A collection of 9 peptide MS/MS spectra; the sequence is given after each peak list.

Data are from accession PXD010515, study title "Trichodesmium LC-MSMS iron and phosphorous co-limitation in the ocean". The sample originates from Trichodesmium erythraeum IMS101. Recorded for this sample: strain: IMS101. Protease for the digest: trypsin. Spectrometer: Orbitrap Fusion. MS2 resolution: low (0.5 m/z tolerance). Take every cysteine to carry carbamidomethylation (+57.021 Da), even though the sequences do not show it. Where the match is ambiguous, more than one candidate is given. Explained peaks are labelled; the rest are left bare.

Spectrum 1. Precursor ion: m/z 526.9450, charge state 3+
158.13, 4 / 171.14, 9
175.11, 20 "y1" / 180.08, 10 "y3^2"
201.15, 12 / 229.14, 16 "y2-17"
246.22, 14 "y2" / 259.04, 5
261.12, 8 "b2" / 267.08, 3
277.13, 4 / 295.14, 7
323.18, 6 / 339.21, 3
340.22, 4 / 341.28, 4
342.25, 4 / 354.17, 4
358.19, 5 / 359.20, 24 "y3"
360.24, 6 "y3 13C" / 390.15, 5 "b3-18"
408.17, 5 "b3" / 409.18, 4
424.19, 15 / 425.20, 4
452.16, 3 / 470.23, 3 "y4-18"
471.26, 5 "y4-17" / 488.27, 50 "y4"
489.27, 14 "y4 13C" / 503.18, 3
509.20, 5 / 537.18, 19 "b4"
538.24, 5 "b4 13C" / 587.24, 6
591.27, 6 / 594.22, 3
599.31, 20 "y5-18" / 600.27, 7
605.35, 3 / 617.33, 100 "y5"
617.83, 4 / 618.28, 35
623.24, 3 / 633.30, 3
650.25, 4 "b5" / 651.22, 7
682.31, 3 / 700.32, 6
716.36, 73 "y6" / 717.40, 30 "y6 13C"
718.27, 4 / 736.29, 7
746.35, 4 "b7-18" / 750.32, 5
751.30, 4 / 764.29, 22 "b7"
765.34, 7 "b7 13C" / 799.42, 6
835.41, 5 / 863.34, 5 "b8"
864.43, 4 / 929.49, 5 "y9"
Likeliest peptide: IM[Oxidation]FELGGVVEEIAR
Estimated confidence: 99%
Mods: oxidation on M2
Calculated mass: 1577.8123 Da
Intensity explained: 67%

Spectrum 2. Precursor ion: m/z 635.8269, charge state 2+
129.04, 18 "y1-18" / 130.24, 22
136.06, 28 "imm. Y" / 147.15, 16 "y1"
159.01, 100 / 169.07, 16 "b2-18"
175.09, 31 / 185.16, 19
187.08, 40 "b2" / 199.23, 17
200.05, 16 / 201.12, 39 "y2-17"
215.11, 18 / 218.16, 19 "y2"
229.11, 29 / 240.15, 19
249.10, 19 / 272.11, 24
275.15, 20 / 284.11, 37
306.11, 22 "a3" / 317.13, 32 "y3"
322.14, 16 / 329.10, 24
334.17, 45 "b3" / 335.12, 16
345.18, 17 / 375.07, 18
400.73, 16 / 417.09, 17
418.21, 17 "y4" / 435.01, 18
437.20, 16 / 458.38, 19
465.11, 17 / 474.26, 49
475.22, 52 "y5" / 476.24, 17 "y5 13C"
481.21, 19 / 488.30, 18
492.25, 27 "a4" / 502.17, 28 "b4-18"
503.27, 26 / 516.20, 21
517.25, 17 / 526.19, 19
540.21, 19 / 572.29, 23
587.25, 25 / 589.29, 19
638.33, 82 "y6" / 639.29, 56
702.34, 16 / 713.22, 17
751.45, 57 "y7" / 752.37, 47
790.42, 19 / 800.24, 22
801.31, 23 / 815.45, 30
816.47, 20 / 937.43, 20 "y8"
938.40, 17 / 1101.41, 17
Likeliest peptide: EGFWIYGTVAK
Estimated confidence: 99%
Mods: none
Calculated mass: 1269.6394 Da
Intensity explained: 34%

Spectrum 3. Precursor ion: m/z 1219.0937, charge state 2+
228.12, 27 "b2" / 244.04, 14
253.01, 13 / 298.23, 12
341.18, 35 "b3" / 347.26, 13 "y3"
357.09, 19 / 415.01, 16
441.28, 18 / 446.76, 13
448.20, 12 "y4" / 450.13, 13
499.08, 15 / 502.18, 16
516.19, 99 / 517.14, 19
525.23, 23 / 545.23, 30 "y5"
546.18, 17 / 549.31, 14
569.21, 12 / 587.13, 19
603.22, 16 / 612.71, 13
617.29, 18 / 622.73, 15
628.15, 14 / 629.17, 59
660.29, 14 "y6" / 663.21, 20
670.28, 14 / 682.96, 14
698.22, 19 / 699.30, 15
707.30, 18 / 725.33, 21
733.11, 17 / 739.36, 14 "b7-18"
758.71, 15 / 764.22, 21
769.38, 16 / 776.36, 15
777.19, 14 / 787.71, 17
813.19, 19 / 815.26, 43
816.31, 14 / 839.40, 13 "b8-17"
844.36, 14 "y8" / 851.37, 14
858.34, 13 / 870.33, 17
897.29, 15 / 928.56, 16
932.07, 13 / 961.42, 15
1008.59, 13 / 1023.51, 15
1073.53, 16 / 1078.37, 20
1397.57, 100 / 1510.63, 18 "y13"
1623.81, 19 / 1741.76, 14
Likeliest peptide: LNLISDTVAQMEDYLADPTAEK
Estimated confidence: 90%
Mods: none
Calculated mass: 2436.1730 Da
Intensity explained: 15%

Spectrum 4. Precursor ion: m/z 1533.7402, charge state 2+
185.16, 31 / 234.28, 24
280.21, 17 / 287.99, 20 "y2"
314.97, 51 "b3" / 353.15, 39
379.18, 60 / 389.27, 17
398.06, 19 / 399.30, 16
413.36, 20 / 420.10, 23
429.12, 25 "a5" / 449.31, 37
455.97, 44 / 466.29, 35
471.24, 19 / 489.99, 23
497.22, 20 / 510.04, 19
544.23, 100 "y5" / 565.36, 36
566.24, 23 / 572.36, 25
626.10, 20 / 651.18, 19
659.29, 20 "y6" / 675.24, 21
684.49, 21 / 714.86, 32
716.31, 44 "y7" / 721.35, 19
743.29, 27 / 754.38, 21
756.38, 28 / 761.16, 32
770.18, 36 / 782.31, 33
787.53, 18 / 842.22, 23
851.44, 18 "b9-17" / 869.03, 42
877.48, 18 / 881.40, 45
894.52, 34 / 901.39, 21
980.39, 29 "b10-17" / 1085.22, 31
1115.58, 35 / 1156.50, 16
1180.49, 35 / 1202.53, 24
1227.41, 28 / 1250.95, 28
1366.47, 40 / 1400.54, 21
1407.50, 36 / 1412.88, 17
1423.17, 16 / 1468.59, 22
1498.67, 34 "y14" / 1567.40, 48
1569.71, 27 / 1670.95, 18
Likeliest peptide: SQVAALLNAEDTEIIFTSCGTEGDNAAIR
Estimated confidence: 90%
Mods: only the fixed ones
Calculated mass: 3065.4612 Da
Intensity explained: 19%

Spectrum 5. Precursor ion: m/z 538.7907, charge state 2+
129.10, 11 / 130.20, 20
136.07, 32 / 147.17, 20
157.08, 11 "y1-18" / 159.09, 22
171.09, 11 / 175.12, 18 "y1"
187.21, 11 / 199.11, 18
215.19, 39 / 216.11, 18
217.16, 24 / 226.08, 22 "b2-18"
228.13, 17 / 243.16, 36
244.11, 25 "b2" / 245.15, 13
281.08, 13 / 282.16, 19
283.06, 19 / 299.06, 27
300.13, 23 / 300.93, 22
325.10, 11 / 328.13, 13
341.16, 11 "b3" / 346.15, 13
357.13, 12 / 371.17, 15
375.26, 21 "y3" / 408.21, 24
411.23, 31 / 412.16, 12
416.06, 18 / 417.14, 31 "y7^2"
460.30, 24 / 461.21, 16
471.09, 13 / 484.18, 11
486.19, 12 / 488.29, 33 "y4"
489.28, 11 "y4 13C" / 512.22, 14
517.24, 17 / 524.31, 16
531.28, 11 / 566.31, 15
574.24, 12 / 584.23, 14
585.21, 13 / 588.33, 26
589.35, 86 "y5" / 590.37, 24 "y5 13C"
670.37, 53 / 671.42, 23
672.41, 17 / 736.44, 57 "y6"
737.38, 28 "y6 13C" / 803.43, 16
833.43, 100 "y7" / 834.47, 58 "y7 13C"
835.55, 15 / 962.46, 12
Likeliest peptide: ENPFTLSIR
Estimated confidence: 99%
Mods: none
Calculated mass: 1075.5662 Da
Intensity explained: 37%

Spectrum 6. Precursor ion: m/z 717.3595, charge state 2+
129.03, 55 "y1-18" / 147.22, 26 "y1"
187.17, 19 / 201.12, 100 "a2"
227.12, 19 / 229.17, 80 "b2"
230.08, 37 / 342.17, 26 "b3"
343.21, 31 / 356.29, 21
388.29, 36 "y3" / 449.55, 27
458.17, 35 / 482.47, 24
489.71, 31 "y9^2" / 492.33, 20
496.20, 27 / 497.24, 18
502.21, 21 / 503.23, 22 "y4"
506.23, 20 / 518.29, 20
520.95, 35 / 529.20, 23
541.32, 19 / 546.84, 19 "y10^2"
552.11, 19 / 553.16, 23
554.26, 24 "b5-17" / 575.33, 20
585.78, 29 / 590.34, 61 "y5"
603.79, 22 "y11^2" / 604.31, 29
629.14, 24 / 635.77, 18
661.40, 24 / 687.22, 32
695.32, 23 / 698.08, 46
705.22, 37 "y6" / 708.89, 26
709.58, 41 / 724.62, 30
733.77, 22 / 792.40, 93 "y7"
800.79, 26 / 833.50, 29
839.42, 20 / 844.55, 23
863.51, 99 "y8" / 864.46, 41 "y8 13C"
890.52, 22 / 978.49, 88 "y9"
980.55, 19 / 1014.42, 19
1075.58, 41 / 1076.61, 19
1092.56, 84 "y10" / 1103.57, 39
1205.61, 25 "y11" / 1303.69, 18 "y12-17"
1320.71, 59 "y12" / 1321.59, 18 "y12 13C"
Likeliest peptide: IDINDASDSDLKK
Estimated confidence: 99%
Mods: none
Calculated mass: 1432.7046 Da
Intensity explained: 50%

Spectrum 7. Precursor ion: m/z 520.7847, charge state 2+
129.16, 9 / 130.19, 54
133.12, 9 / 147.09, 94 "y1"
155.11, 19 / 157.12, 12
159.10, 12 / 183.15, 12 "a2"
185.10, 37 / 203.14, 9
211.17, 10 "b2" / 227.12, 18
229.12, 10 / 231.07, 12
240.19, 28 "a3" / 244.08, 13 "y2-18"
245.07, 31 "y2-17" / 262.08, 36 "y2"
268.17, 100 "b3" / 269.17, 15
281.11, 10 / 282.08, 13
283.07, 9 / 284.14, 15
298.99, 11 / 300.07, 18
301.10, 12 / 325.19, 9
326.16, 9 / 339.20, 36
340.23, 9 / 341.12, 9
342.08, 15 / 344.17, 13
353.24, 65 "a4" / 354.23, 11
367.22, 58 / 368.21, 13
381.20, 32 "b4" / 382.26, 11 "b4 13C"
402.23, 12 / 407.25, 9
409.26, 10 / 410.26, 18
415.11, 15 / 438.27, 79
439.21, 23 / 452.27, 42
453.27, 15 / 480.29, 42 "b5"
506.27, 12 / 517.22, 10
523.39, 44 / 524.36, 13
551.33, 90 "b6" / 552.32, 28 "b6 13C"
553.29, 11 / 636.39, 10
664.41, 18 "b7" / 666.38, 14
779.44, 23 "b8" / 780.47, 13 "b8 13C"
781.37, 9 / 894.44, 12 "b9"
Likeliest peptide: LPGIVALDDQ
Estimated confidence: 99%
Mods: none
Calculated mass: 1039.5550 Da
Intensity explained: 44%

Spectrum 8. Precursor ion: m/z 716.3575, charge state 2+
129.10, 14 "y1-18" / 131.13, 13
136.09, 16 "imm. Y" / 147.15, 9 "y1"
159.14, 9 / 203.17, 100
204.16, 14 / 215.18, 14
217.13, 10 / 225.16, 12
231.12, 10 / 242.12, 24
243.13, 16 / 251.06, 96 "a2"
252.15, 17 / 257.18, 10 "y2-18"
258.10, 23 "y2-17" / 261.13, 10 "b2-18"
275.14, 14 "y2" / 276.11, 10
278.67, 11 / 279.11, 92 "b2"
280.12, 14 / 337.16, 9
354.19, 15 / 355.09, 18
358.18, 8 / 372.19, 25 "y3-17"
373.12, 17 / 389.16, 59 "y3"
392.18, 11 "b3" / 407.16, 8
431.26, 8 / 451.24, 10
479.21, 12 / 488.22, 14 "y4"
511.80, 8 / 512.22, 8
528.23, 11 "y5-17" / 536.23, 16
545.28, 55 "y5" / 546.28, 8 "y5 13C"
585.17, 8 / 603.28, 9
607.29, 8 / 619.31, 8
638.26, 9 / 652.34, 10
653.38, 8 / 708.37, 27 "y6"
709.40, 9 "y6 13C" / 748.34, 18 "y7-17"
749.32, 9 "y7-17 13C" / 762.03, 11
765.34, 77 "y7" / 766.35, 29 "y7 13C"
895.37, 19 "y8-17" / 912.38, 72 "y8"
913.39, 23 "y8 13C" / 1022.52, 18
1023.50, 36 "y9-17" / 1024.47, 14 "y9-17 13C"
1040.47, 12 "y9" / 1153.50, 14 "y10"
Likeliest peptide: FMIQFGYGVNQK
Estimated confidence: 99%
Mods: none
Calculated mass: 1430.7017 Da
Intensity explained: 62%

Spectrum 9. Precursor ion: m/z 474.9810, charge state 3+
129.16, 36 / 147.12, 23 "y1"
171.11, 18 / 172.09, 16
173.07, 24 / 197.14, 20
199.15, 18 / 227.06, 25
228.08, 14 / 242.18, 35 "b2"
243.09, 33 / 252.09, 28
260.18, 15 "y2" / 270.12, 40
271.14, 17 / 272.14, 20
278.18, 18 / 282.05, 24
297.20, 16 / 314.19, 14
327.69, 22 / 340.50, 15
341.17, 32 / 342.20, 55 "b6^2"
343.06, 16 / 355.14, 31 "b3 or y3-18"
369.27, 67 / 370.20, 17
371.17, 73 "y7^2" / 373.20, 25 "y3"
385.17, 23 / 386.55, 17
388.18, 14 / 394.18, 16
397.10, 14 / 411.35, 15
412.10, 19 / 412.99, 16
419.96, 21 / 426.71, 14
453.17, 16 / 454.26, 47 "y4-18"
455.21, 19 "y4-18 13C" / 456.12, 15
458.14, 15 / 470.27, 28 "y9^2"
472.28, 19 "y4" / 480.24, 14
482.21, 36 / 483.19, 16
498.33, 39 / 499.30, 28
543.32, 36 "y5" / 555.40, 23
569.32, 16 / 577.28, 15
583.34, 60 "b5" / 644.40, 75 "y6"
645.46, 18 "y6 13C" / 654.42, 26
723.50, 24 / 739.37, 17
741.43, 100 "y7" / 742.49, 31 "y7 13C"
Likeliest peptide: LKIEVVPTAVLLK
Estimated confidence: 99%
Mods: none
Calculated mass: 1421.9221 Da
Intensity explained: 40%